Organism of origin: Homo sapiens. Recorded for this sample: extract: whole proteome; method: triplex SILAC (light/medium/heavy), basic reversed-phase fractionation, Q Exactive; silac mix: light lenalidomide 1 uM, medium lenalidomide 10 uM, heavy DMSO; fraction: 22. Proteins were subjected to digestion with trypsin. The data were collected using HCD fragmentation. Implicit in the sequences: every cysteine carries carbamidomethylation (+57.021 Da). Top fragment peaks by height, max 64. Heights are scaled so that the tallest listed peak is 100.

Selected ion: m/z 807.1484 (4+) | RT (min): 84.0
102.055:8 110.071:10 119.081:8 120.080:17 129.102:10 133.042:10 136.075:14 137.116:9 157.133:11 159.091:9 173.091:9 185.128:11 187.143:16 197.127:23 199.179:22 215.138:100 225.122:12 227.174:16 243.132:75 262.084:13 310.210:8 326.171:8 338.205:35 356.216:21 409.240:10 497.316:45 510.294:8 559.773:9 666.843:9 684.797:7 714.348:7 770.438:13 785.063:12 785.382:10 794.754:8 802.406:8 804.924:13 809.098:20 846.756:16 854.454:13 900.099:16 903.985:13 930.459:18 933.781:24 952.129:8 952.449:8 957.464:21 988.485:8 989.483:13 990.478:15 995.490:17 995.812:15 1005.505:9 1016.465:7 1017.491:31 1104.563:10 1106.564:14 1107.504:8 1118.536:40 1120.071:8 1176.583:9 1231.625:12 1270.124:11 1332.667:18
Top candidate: ELLATCWDGGLHVDGVAVTLTSCCIPRPK (prob. 0.99)
Calculated monoisotopic mass: 3224.5781 Da
Explained intensity: 66%
Backbone bonds with an ion: 14 of 28
Protein's organism: Homo sapiens
Measured neutral mass: 3224.564 Da
Order not fixed by the main ion series: E1-L2, D8-L11, H12-V18, C24-I25, P26-K29
Assignments:
102.055 8 a1
110.071 10 imm H
119.081 8 unassigned
120.080 17 unassigned
129.102 10 y1-H2O
133.042 10 imm C(cam)
136.075 14 unassigned
137.116 9 unassigned
157.133 11 internal LA-CO
159.091 9 imm W
173.091 9 internal AT
185.128 11 internal LA
187.143 16 unassigned
197.127 23 unassigned
199.179 22 internal LL-CO
215.138 100 a2
225.122 12 b2-H2O
227.174 16 internal LL
243.132 75 b2
262.084 13 internal TC
310.210 8 unassigned
326.171 8 unassigned
338.205 35 b3-H2O
356.216 21 b3
409.240 10 b4-H2O
497.316 45 y4
510.294 8 b5-H2O
559.773 9 y9²⁺
666.843 9 y11²⁺
684.797 7 unassigned
714.348 7 unassigned
770.438 13 y6
785.063 12 unassigned
785.382 10 unassigned
794.754 8 unassigned
802.406 8 unassigned
804.924 13 unassigned
809.098 20 unassigned
846.756 16 y23³⁺
854.454 13 unassigned
900.099 16 y24³⁺
903.985 13 unassigned
930.459 18 y7
933.781 24 y25³⁺
952.129 8 unassigned
952.449 8 unassigned
957.464 21 y26³⁺
988.485 8 unassigned
989.483 13 unassigned
990.478 15 unassigned
995.490 17 unassigned
995.812 15 unassigned
1005.505 9 y18²⁺
1016.465 7 unassigned
1017.491 31 y8
1104.563 10 unassigned
1106.564 14 unassigned
1107.504 8 unassigned
1118.536 40 y9
1120.071 8 unassigned
1176.583 9 y22²⁺
1231.625 12 y10
1270.124 11 unassigned
1332.667 18 y11